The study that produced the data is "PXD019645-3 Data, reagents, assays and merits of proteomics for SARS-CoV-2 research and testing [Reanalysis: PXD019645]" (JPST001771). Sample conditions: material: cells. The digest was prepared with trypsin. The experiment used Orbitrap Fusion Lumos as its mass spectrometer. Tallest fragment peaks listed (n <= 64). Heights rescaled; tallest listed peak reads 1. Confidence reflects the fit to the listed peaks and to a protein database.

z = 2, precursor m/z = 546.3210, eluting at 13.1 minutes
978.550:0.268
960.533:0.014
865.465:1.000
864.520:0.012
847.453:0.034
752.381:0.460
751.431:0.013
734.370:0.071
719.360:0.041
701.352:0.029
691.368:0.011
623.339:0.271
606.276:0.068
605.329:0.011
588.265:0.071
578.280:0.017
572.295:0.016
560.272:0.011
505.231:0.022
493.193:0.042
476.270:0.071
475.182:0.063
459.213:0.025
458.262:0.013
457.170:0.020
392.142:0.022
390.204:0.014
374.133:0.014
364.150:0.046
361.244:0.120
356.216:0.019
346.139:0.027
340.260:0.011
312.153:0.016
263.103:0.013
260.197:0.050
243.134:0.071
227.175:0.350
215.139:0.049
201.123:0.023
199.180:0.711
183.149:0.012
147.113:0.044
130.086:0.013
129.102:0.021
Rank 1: ILIEFDTLK
Probability correct: 99%
Monoisotopic mass: 1090.6274 Da | Precursor mass error: +0.0 ppm | Bonds covered: 8 of 8 | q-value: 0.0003 | Observed mass: 1090.627 Da | Stretches of unproven order: none
Peak labels:
- 129.102: y_1-H2O+
- 130.086: y_1-NH3+
- 147.113: y_1+
- 199.180: a_2+
- 215.139: internal TL
- 227.175: b_2+
- 243.134: internal IE
- 260.197: y_2+
- 263.103: internal FD
- 340.260: b_3+
- 346.139: internal FDT-H2O
- 356.216: internal LIE
- 361.244: y_3+
- 364.150: internal FDT
- 374.133: internal EFD-H2O
- 390.204: internal IEF
- 392.142: internal EFD
- 458.262: y_4-H2O+
- 476.270: y_4+
- 493.193: internal EFDT
- 505.231: internal IEFD
- 605.329: y_5-H2O+
- 623.339: y_5+
- 734.370: y_6-H2O+
- 752.381: y_6+
- 847.453: y_7-H2O+
- 865.465: y_7+
- 960.533: y_8-H2O+
- 978.550: y_8+